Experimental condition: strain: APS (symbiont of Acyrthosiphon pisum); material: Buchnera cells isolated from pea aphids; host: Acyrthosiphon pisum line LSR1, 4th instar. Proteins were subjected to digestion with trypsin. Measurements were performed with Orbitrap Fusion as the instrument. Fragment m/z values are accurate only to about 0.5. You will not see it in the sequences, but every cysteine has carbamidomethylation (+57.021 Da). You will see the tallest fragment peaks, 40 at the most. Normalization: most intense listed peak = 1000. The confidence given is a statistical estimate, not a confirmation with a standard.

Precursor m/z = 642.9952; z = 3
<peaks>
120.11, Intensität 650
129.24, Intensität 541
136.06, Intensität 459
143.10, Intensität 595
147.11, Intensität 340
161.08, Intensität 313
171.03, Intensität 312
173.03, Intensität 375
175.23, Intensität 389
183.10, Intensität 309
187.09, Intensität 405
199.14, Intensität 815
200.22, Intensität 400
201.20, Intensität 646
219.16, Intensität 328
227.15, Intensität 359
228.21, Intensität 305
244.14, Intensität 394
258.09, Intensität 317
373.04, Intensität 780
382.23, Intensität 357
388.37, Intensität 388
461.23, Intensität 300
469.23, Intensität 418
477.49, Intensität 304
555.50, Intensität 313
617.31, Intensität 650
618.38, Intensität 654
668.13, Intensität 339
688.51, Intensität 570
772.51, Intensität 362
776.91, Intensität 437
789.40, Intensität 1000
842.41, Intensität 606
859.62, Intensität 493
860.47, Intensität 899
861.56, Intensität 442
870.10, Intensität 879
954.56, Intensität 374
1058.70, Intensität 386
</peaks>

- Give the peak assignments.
  175.23 = y1, 388.37 = y3, 617.31 = y5, 688.51 = y6, 789.40 = y7, 860.47 = y8, 382.23 = b3, 469.23 = b4, 954.56 = b9, 227.15 = b2-H2O, 842.41 = y16²⁺ or y8-H2O, 861.56 = y8 iso1

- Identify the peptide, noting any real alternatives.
  MLHSIGLDSLATANDVNR, almost certain

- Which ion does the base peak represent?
  m/z 789.40 corresponds to y7, i.e. the last 7 residues (TANDVNR), charge 1+.

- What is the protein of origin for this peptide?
  Sulfite reductase [NADPH] hemoprotein beta-component (cysI, P57502), residues 135 to 152.